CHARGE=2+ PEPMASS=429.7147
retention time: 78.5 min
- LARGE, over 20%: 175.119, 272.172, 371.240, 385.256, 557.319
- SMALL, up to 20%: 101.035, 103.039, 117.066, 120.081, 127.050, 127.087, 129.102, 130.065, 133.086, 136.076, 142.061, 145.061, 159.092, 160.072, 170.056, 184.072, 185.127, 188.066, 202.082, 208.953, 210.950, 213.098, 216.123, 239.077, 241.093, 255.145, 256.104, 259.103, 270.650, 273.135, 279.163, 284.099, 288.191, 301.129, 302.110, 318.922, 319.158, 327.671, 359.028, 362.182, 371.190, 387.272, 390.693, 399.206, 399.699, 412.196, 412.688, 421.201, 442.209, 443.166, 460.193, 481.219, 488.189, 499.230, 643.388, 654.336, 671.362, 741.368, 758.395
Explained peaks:
175.119  y1
272.172  y2
371.240  y3
557.319  y4
279.163  y4^2
671.362  y5
758.395  y6
101.035  b1
188.066  b2
302.110  b3
488.189  b4
255.145  y2-17
270.650  y4-17^2
654.336  y5-17
327.671  y5-17^2
741.368  y6-17
371.190  y6-17^2
170.056  b2-18
284.099  b3-18
160.072  a2
460.193  a4
421.201  precursor-17^2
184.072  internal-SN-18
202.082  internal-SN
273.135  internal-NW-28
301.129  internal-NW
159.092  immonium W
Best match: [+43.0058]-GSNWVPR, 0.99
Mods: carbamylation on the N-terminus; Bond coverage: 6 of 6; From protein: Eukaryotic translation initiation factor 4 gamma 1 (EIF4G1, Q04637); Residues: 987-993; Measured neutral mass: 857.415 Da

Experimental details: Material from Homo sapiens was analysed. Conditions of this sample: material: cells; strain: 143B.TK- and its rho0 derivative (mixed); method: SILAC labelling, Q Exactive; silac mix: rho0 cells versus parental 143B.TK- cells. The protease used was trypsin. Fragmentation method: HCD.